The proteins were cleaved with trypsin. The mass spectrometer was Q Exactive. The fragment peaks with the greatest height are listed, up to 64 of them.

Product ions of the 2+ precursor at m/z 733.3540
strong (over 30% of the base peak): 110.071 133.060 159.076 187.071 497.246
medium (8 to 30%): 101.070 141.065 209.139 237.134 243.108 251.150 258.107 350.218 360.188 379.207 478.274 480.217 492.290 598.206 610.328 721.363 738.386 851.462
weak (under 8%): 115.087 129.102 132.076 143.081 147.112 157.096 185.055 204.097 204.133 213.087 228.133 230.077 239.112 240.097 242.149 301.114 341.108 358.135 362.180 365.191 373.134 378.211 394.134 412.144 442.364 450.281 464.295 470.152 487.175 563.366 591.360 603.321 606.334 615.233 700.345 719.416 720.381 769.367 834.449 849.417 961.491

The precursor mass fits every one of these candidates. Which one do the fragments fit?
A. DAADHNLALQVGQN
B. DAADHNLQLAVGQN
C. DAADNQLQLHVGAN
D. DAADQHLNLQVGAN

C - DAADNQLQLHVGAN. Matched b and y ions per candidate: 4 for A, 4 for B, 12 for C and 6 for D.

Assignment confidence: high, 99%
Ion assignments: 101.070 [immonium Q], 110.071 [immonium H], 115.087 [int. AA-CO], 129.102 [int. VG-CO], 133.060 [y1], 143.081 [int. AA], 157.096 [int. VG], 159.076 [a2], 187.071 [b2], 204.097 [y2], 209.139 [int. HV-CO], 228.133 [int. VGA], 230.077 [int. DN], 237.134 [int. HV], 240.097 [b3-H2O], 242.149 [int. QL], 243.108 [y3-H2O], 251.150 [int. LH], 258.107 [b3], 301.114 [int. ADN], 350.218 [int. LHV], 358.135 [int. DNQ], 360.188 [y4], 365.191 [int. HVGA], 373.134 [b4], 379.207 [int. QLH], 470.152 [b5-NH3], 478.274 [int. QLHV], 480.217 [y5-NH3], 487.175 [b5], 492.290 [int. LQLH], 497.246 [y5], 598.206 [b6-NH3], 610.328 [y6], 615.233 [b6], 721.363 [y7-NH3], 738.386 [y7], 834.449 [y8-NH3], 851.462 [y8]